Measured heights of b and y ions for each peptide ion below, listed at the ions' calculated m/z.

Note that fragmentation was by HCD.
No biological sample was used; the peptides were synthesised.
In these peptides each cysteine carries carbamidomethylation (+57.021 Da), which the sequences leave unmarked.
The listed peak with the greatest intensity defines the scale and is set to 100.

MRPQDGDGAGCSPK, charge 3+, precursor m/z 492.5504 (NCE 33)
147.113 = 8 "y(1)"; 244.166 = 40 "y(2)"; 246.118 = 2 "y(4)++"; 257.134 = 2 "b(4)++"; 274.628 = 3 "y(5)++"; 288.149 = 28 "b(2)"; 310.147 = 5 "y(6)++"; 314.647 = 3 "b(5)++"; 331.198 = 18 "y(3)"; 338.658 = 2 "y(7)++"
343.158 = 4 "b(6)++"; 400.671 = 2 "b(7)++"; 429.182 = 4 "b(8)++"; 464.701 = 2 "b(9)++"; 491.228 = 10 "y(4)"; 493.211 = 4 "b(10)++"; 548.250 = 100 "y(5)"; 594.751 = 3 "y(12)++"; 619.287 = 19 "y(6)"; 628.287 = 14 "b(5)"
672.802 = 4 "y(13)++"; 676.308 = 36 "y(7)"; 685.309 = 11 "b(6)"; 791.335 = 13 "y(8)"; 800.336 = 15 "b(7)"; 848.357 = 5 "y(9)"; 857.357 = 20 "b(8)"; 928.394 = 1 "b(9)"; 963.384 = 5 "y(10)"

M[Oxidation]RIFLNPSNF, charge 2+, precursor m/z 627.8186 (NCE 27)
166.086 = 6 "y(1)"; 280.129 = 17 "y(2)"; 367.161 = 2 "y(3)"; 396.215 = 10 "b(6)++"; 417.228 = 2 "b(3)"; 444.742 = 4 "b(7)++"; 464.214 = 30 "y(4)"; 488.258 = 2 "b(8)++"; 545.279 = 1 "b(9)++"; 564.296 = 6 "b(4)"
578.257 = 5 "y(5)"; 677.380 = 22 "b(5)"; 791.423 = 100 "b(6)"; 975.508 = 22 "b(8)"; 1089.551 = 5 "b(9)"

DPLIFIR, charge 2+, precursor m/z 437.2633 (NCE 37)
175.119 = 58 "y(1)"; 213.087 = 33 "b(2)"; 288.203 = 13 "y(2)"; 326.171 = 18 "b(3)"; 379.750 = 1 "y(6)++"; 435.271 = 72 "y(3)"; 548.355 = 100 "y(4)"; 661.440 = 63 "y(5)"; 758.492 = 2 "y(6)"

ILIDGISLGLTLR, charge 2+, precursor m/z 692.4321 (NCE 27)
175.119 = 10 "y(1)"; 227.175 = 100 "b(2)"; 288.203 = 5 "y(2)"; 340.259 = 8 "b(3)"; 389.251 = 6 "y(3)"; 455.286 = 12 "b(4)"; 502.335 = 5 "y(4)"; 512.308 = 15 "b(5)"; 559.356 = 41 "y(5)"; 579.348 = 8 "y(11)++"
635.890 = 5 "y(12)++"; 672.440 = 16 "y(6)"; 759.472 = 82 "y(7)"; 872.556 = 8 "y(8)"; 929.578 = 46 "y(9)"; 1044.605 = 83 "y(10)"; 1157.689 = 78 "y(11)"; 1270.773 = 5 "y(12)"

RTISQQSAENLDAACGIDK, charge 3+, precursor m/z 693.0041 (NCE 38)
147.113 = 23 "y(1)"; 258.156 = 12 "b(2)"; 262.140 = 55 "y(2)"; 293.669 = 5 "b(5)++"; 357.698 = 8 "b(6)++"; 371.240 = 64 "b(3)"; 375.224 = 12 "y(3)"; 401.214 = 19 "b(7)++"; 432.245 = 53 "y(4)"; 458.272 = 52 "b(4)"
586.331 = 92 "b(5)"; 592.276 = 72 "y(5)"; 614.818 = 11 "b(11)++"; 663.313 = 56 "y(6)"; 714.389 = 64 "b(6)"; 734.350 = 76 "y(7)"; 801.421 = 44 "b(7)"; 849.377 = 100 "y(8)"; 872.458 = 45 "b(8)"; 962.461 = 22 "y(9)"
1001.501 = 60 "b(9)"; 1076.504 = 21 "y(10)"; 1115.544 = 45 "b(10)"; 1205.547 = 9 "y(11)"

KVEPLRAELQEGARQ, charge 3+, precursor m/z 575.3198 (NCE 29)
147.076 = 4 "y(1)"; 228.171 = 5 "b(2)"; 357.213 = 8 "b(3)"; 431.236 = 9 "y(4)"; 462.269 = 2 "b(8)++"; 518.811 = 1 "b(9)++"; 560.279 = 6 "y(5)"; 579.305 = 1 "y(10)++"; 582.840 = 3 "b(10)++"; 647.362 = 2 "b(11)++"
675.872 = 8 "b(12)++"; 684.373 = 74 "y(12)++"; 688.337 = 4 "y(6)"; 748.894 = 100 "y(13)++"; 798.429 = 90 "y(14)++"; 801.421 = 2 "y(7)"; 1001.501 = 1 "y(9)"

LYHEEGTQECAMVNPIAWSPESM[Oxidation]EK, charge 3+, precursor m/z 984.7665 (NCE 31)
147.113 = 9 "y(1)"; 276.155 = 7 "y(2)"; 414.214 = 16 "b(3)"; 423.191 = 7 "y(3)"; 479.717 = 8 "b(8)++"; 510.223 = 21 "y(4)"; 543.256 = 14 "b(4)"; 544.238 = 23 "b(9)++"; 624.253 = 19 "b(10)++"; 645.805 = 9 "y(11)++"
659.772 = 29 "b(11)++"; 725.292 = 8 "b(12)++"; 736.318 = 100 "y(6)"; 823.350 = 91 "y(7)"; 830.368 = 17 "b(7)"; 831.848 = 6 "b(14)++"; 958.427 = 25 "b(8)"; 1009.430 = 49 "y(8)"; 1080.467 = 59 "y(9)"; 1087.469 = 31 "b(9)"
1193.551 = 11 "y(10)"; 1247.500 = 12 "b(10)"; 1290.604 = 43 "y(11)"; 1318.537 = 34 "b(11)"; 1404.646 = 16 "y(12)"; 1449.577 = 19 "b(12)"; 1548.646 = 6 "b(13)"; 1662.689 = 8 "b(14)"

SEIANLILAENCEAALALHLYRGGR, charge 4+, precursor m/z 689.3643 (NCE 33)
175.119 = 12 "y(1)"; 217.082 = 77 "b(2)"; 289.162 = 8 "y(3)"; 330.166 = 33 "b(3)"; 401.203 = 7 "b(4)"; 429.738 = 8 "y(7)++"; 486.280 = 12 "y(8)++"; 515.246 = 11 "b(5)"; 521.799 = 22 "y(9)++"; 578.341 = 35 "y(10)++"
613.859 = 53 "y(11)++"; 628.330 = 29 "b(6)"; 649.378 = 100 "y(12)++"; 672.014 = 3 "y(18)+++"; 713.899 = 63 "y(13)++"; 741.414 = 6 "b(7)"; 793.915 = 51 "y(14)++"; 850.936 = 67 "y(15)++"; 915.457 = 58 "y(16)++"; 950.976 = 99 "y(17)++"
971.553 = 4 "y(8)"; 1007.518 = 79 "y(18)++"; 1042.590 = 4 "y(9)"; 1064.060 = 20 "y(19)++"; 1120.602 = 5 "y(20)++"

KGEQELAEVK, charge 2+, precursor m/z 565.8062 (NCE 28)
147.113 = 44 "y(1)"; 186.124 = 5 "b(2)"; 246.181 = 83 "y(2)"; 315.166 = 6 "b(3)"; 343.179 = 1 "b(6)++"; 375.224 = 7 "y(3)"; 378.698 = 3 "b(7)++"; 443.225 = 5 "b(4)"; 446.261 = 8 "y(4)"; 559.345 = 10 "y(5)"
572.267 = 7 "b(5)"; 685.352 = 11 "b(6)"; 688.388 = 8 "y(6)"; 756.389 = 17 "b(7)"; 816.446 = 9 "y(7)"; 885.431 = 100 "b(8)"; 945.489 = 10 "y(8)"; 984.500 = 41 "b(9)"; 1002.510 = 64 "y(9)"